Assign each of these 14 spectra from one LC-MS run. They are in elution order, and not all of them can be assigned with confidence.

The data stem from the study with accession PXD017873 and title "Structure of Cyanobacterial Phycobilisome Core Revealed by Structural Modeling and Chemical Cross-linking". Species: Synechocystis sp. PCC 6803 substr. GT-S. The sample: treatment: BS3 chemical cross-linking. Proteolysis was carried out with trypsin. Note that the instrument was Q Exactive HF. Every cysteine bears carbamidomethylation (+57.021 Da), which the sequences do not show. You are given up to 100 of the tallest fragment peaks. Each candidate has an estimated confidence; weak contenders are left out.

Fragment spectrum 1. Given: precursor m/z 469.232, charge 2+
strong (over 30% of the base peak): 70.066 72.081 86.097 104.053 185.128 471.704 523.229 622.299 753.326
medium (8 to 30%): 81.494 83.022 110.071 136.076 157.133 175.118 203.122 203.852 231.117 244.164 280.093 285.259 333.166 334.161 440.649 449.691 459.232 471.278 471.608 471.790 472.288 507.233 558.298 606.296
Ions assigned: y1 at 175.118 | y5 at 523.229 | y6 at 622.299 | b2 at 185.128 | y5-CH4SO at 459.232 | y6-CH4SO at 558.298 | a2 at 157.133 | internal MV-CO at 203.122 | internal MV at 231.117 | immonium V at 72.081 | immonium L/I at 86.097 | immonium M at 104.053
Call: LAMVGGM(ox)SR
Confidence: 0.90
Next best: LAM(ox)VGGMSR, 0.10

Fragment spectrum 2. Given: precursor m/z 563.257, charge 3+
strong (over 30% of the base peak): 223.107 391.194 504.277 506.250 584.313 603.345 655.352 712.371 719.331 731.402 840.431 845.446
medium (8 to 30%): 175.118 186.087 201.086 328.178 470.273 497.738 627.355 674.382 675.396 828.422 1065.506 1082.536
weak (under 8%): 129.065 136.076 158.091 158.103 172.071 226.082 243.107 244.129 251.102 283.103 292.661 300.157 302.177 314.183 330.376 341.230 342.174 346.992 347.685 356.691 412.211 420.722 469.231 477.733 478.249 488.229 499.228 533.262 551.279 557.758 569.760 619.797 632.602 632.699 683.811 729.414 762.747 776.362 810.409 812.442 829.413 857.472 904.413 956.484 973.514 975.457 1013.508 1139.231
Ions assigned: y6 at 776.362 | y7 at 904.413 | y8 at 975.457 | y8(2+) at 488.229 | y9(2+) at 569.760 | y11(2+) at 683.811 | y12(2+) at 719.331 | b2 at 251.102 | a2 at 223.107 | immonium Y at 136.076
Call: SYAEVYAQDDNREK
Confidence: 0.90
Further peaks fit a co-eluting peptide: RIAENAGQNGAVISER, 3+, precursor 562.30. Ions: y1 at 175.118 | b3 at 341.230 | y3 at 391.194 | b4 at 470.273 | y4 at 504.277 | b5 at 584.313 | y5 at 603.345 | b6 at 655.352 | y6 at 674.382 | b7 at 712.371 | y7 at 731.402 | b8 at 840.431 | y8 at 845.446 | b11 at 1082.536

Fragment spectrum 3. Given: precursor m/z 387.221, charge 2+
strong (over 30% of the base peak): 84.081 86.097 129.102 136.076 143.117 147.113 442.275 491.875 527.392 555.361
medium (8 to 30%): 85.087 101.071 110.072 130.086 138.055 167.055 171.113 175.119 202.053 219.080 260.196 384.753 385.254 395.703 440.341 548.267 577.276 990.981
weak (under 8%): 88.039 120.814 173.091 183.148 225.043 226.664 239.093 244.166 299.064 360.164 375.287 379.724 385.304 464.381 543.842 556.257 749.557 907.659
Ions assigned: none
Call: no confident match

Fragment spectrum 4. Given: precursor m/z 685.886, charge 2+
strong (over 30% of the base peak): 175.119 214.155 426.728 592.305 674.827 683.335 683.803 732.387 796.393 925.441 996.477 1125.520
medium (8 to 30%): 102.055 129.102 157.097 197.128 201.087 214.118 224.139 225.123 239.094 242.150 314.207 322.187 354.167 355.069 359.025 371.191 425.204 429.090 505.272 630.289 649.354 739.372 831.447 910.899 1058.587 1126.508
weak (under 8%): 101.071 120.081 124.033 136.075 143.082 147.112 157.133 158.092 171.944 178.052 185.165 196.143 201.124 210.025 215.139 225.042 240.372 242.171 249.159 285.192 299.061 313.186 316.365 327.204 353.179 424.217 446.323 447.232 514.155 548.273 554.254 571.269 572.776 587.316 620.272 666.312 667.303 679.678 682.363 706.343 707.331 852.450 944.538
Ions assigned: y1 at 147.112 | y8 at 732.387 | y9 at 831.447 | y10 at 944.538 | y11 at 1058.587 | b2 at 143.082 | b3 at 214.118 | b4 at 313.186 | y1-H2O at 129.102 | y2-NH3 at 201.124 | a4 at 285.192
Call: AAAVNIVPTSTGAAK
Confidence: 0.80

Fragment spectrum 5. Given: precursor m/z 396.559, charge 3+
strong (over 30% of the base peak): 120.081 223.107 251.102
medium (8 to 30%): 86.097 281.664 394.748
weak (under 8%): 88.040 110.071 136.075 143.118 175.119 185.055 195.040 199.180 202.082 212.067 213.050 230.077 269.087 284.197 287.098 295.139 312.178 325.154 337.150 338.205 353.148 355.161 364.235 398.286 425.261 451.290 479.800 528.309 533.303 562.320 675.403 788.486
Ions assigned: y1 at 175.119 | y2 at 312.178 | y3 at 425.261 | y4 at 562.320 | y4(2+) at 281.664 | y5 at 675.403 | y5(2+) at 338.205 | y6 at 788.486 | y6(2+) at 394.748 | y7(2+) at 451.290 | y8(2+) at 479.800 | b2 at 230.077 | b3 at 287.098 | y9-NH3(2+) at 528.309 | b2-H2O at 212.067 | b2-NH3 at 213.050 | b3-H2O at 269.087 | a1 at 88.040 | a2 at 202.082 | internal GIL at 284.197 | internal LLH at 364.235 | immonium L/I at 86.097 | immonium H at 110.071
Call: DNGILLHIHR
Confidence: 0.99

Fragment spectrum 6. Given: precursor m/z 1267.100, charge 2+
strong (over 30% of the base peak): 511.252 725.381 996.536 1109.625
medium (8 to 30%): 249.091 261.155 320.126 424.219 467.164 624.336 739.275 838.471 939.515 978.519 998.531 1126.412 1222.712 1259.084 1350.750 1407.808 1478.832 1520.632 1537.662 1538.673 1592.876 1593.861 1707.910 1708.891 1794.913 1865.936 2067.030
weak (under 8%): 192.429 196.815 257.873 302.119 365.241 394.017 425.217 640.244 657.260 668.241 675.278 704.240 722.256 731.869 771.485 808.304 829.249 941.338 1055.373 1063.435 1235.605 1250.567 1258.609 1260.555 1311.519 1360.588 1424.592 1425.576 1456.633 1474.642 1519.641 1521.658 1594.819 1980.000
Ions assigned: y2 at 261.155 | y3 at 424.219 | y4 at 511.252 | y5 at 624.336 | y6 at 725.381 | y7 at 838.471 | y8 at 939.515 | y9 at 996.536 | y10 at 1109.625 | y11 at 1222.712 | y12 at 1350.750 | y13 at 1407.808 | y14 at 1478.832 | y15 at 1592.876 | y16 at 1707.910 | y17 at 1794.913 | y18 at 1865.936 | y19 at 1980.000 | y20 at 2067.030 | b2 at 249.091 | b3 at 320.126 | b4 at 467.164 | b6 at 668.241 | b7 at 739.275 | b9 at 941.338 | b10 at 1055.373 | b11 at 1126.412 | b13 at 1311.519 | b14 at 1424.592 | b15 at 1537.662 | y9-H2O at 978.519 | b3-H2O at 302.119 | b7-CH4SO at 675.278 | b7-NH3 at 722.256 | b8-H2O at 808.304 | b14-CH4SO at 1360.588 | b15-H2O at 1519.641 | b15-NH3 at 1520.632 | a6 at 640.244 | prec-NH3(2+) at 1258.609 | b15+i at 1538.673
Call: M(ox)TAM(ox)SNASDNAGQLIGTLTLSYNK
Confidence: 0.99

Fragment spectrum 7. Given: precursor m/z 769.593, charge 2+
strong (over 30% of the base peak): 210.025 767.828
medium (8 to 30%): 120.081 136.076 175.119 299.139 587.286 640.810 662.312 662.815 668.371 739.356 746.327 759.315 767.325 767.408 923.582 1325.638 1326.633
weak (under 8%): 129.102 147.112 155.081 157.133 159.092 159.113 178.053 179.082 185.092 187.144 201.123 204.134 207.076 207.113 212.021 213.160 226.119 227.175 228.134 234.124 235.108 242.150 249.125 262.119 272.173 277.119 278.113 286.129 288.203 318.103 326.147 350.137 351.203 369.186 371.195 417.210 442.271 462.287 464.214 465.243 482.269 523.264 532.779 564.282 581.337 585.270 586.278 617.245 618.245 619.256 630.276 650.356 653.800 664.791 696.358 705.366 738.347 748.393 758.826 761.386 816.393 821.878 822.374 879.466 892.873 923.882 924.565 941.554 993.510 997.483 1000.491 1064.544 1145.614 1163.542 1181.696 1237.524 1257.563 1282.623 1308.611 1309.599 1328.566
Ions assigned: none
Call: not identified

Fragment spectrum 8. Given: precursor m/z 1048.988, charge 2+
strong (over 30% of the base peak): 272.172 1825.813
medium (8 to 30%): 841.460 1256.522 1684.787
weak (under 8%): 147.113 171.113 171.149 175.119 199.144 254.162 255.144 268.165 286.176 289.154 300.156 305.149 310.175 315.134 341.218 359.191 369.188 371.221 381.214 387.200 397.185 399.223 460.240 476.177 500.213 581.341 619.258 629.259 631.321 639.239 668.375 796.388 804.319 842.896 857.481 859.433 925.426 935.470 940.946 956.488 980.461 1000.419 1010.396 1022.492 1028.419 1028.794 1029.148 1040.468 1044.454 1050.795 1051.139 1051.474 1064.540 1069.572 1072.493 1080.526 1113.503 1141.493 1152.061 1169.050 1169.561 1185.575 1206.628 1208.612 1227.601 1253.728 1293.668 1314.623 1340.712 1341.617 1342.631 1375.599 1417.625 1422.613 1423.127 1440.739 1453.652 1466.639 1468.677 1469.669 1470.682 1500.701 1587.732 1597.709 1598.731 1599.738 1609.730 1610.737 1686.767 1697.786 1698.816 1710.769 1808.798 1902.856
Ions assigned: y1 at 175.119 | y2 at 272.172 | y3 at 387.200 | y5 at 631.321 | y7 at 841.460 | y8 at 956.488 | y9 at 1069.572 | y10 at 1206.628 | y11 at 1293.668 | y12 at 1440.739 | y15(2+) at 859.433 | y16(2+) at 940.946 | b7 at 804.319 | b9 at 1028.419 | b10 at 1141.493 | b11 at 1256.522 | b13 at 1466.639 | b14 at 1597.709 | b15 at 1710.769 | b16 at 1825.813 | y2-H2O at 254.162 | y2-NH3 at 255.144 | y3-H2O at 369.188 | b5-H2O at 476.177 | b6-H2O at 639.239 | b9-H2O at 1010.396 | a9 at 1000.419 | a10 at 1113.503 | prec-NH3(2+) at 1040.468
Call: SEYGGYFSHLDPLMLDPR
Confidence: 0.99

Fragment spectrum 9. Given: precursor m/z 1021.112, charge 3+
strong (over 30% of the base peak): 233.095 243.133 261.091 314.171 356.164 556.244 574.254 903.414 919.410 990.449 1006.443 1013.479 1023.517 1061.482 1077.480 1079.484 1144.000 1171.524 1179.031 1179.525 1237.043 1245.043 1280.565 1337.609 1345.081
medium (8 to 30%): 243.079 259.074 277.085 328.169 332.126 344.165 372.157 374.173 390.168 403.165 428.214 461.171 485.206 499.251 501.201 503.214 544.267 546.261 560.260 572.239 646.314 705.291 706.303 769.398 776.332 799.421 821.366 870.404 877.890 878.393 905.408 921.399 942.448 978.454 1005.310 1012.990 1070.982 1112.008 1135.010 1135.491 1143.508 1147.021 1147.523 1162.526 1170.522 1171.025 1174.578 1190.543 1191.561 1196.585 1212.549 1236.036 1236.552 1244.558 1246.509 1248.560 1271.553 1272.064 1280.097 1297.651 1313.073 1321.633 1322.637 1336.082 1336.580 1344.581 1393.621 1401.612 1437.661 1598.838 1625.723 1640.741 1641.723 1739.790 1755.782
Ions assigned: y4 at 560.260 | y7 at 919.410 | y8 at 1006.443 | y9 at 1077.480 | y10 at 1190.543 | y11 at 1337.609 | y14 at 1640.741 | y15(2+) at 877.890 | y20(2+) at 1143.508 | y21(2+) at 1179.031 | y22(2+) at 1244.558 | y24(2+) at 1344.581 | b2 at 261.091 | b3 at 374.173 | b4 at 503.214 | b5 at 574.254 | b6 at 705.291 | b7 at 776.332 | y6-NH3(2+) at 403.165 | y8-CH4SO at 942.448 | y9-CH4SO at 1013.479 | y21-CH4SO(2+) at 1147.021 | y21-NH3(2+) at 1170.522 | y22-CH4SO(2+) at 1212.549 | y22-NH3(2+) at 1236.036 | y23-NH3(2+) at 1271.553 | y24-NH3(2+) at 1336.082 | b2-H2O at 243.079 | b3-H2O at 356.164 | b4-H2O at 485.206 | b5-H2O at 556.244 | a2 at 233.095 | a5 at 546.261 | internal IEA at 314.171 | internal EAM at 332.126 | y15(2+)+i at 878.393 | y20(2+)+i at 1144.000 | y21-CH4SO(2+)+i at 1147.523 | y21-NH3(2+)+i at 1171.025 | y21-NH3(2+)+2i at 1171.524 | y21(2+)+i at 1179.525 | y23-NH3(2+)+i at 1272.064 | y24-NH3(2+)+i at 1336.580 | y24(2+)+i at 1345.081
Call: EMIEAMAEDSSLNSTDFIASPFDHM(ox)TR
Confidence: 0.95

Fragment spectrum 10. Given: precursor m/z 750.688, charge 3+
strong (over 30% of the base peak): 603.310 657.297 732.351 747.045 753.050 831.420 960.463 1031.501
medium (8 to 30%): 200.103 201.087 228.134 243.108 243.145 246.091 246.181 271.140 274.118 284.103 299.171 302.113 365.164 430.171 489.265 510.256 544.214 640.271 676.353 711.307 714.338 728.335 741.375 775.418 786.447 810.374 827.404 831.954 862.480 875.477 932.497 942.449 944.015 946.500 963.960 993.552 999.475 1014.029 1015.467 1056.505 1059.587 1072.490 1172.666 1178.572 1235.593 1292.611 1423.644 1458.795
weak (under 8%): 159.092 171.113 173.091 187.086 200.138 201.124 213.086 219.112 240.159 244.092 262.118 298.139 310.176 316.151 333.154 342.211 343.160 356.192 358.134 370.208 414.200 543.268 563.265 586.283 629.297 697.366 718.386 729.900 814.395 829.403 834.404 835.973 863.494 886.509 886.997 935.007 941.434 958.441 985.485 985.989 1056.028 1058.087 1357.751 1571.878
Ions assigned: y2 at 246.181 | y4 at 489.265 | y5 at 603.310 | y6 at 732.351 | y7 at 831.420 | y8 at 960.463 | y9 at 1031.501 | y10 at 1178.572 | y11 at 1235.593 | y12 at 1292.611 | y13 at 1423.644 | b2 at 302.113 | b3 at 430.171 | b4 at 544.214 | b5 at 657.297 | b6 at 728.335 | b7 at 827.404 | b8 at 958.441 | b9 at 1015.467 | b10 at 1072.490 | y5-NH3 at 586.283 | y6-H2O at 714.338 | y7-NH3 at 814.395 | y8-H2O at 942.449 | b2-H2O at 284.103 | b5-NH3 at 640.271 | b6-NH3 at 711.307 | b7-NH3 at 810.374 | a2 at 274.118 | internal AV at 171.113 | internal AE-CO at 173.091 | internal NI-CO at 200.138 | internal AE at 201.087 | internal FA at 219.112 | internal NI at 228.134 | internal QN at 243.108 | internal EN at 244.092 | internal MGG at 246.091 | internal GGF at 262.118 | internal NIA at 299.171 | internal GGFA at 333.154 | internal VEN at 343.160 | internal QNI at 356.192 | internal ENN at 358.134 | immonium W at 159.092
Call: DWQNIAVMGGFAEVENNEVK
Confidence: 0.99

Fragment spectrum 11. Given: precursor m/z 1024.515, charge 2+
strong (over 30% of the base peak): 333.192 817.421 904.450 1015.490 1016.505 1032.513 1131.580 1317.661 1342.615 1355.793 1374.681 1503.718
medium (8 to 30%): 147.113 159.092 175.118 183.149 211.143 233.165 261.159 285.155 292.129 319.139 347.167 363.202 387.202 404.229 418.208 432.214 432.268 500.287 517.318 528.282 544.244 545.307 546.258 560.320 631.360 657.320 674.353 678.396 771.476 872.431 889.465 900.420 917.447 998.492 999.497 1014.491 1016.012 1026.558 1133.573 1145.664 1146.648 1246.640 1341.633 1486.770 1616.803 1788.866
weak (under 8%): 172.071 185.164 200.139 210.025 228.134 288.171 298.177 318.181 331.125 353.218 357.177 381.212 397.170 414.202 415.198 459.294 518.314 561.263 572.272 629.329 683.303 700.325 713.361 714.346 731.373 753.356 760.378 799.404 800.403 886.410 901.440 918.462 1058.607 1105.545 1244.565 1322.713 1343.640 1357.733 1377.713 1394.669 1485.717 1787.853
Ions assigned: none
Call: no reliable match

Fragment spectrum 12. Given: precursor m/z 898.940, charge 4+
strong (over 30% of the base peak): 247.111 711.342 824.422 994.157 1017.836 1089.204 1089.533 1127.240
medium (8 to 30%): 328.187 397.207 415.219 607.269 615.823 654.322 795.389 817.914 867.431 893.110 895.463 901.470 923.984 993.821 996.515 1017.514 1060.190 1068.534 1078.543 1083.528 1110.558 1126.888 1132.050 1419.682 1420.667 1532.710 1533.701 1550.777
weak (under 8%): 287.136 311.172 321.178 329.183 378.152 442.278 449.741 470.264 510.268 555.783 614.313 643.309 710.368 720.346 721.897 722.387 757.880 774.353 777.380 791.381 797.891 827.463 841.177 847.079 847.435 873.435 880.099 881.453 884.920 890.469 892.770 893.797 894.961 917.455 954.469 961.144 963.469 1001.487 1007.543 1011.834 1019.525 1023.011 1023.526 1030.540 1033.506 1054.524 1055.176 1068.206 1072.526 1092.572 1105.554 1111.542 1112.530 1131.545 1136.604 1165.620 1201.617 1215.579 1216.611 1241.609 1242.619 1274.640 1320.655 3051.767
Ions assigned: y3 at 321.178 | y6 at 607.269 | y7 at 720.346 | y8 at 867.431 | y9 at 954.469 | y12 at 1215.579 | y15 at 1532.710 | y17(2+) at 884.920 | y28(3+) at 993.821 | y29(3+) at 1017.514 | y30(3+) at 1060.190 | y31(3+) at 1089.204 | y32(3+) at 1126.888 | b3 at 328.187 | b4 at 415.219 | b6 at 614.313 | y10-H2O at 1083.528 | y23-H2O(2+) at 1216.611 | b4-H2O at 397.207 | internal SQA at 287.136 | internal ISQ-H2O at 311.172 | internal ISQ at 329.183 | y28(3+)+i at 994.157 | y31(3+)+i at 1089.533 | y15+i at 1533.701
Call: DVISQATEIVSARPEVEHVLGM(ox)GGFSFLGNDSSK
Confidence: 0.90

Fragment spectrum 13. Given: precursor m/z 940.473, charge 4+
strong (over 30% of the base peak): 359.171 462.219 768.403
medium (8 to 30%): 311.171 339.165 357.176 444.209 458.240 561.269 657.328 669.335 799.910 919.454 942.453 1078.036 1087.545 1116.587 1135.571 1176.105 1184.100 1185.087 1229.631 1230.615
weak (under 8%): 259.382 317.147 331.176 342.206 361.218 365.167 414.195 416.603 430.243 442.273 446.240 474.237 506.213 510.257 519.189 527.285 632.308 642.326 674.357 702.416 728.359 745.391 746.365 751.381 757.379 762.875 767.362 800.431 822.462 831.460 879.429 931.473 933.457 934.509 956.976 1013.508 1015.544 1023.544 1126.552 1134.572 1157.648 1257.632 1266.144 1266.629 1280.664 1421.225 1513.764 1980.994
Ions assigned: y4 at 365.167 | y5 at 462.219 | y9 at 919.454 | y12 at 1229.631 | b3 at 342.206 | b5 at 527.285 | b6 at 674.357 | b7 at 745.391 | b10 at 1087.545 | b17(2+) at 956.976 | b18(2+) at 1013.508 | b20(2+) at 1134.572 | b21(2+) at 1184.100 | y5-H2O at 444.209 | b5-NH3 at 510.257 | b6-NH3 at 657.328 | b7-NH3 at 728.359 | internal PNV at 311.171 | internal DIQ at 357.176 | internal PNF at 359.171 | internal IANF at 446.240 | internal VPNF at 458.240 | internal NVYP at 474.237 | internal PNFVPS at 642.326 | internal PNVPNF at 669.335
Call: IDIANFALNDPNTIREDIQNVYPNVPNFVPSATS
Confidence: 0.90

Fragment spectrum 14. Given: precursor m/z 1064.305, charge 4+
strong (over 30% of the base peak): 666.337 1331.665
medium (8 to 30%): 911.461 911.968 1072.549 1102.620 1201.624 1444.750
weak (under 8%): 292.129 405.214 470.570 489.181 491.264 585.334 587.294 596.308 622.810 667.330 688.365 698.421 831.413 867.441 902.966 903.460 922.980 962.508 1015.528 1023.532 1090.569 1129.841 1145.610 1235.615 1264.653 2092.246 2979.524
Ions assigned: y4 at 491.264 | y13 at 1331.665 | y13(2+) at 666.337 | y14 at 1444.750 | b9 at 962.508 | b10 at 1090.569 | b8-H2O at 831.413 | b10-H2O at 1072.549 | internal YQ at 292.129 | internal YIQ at 405.214
Call: ATIGTQNYIQTALFNNAPAVAFVIYQLPGTNALDTANMVK
Confidence: 0.60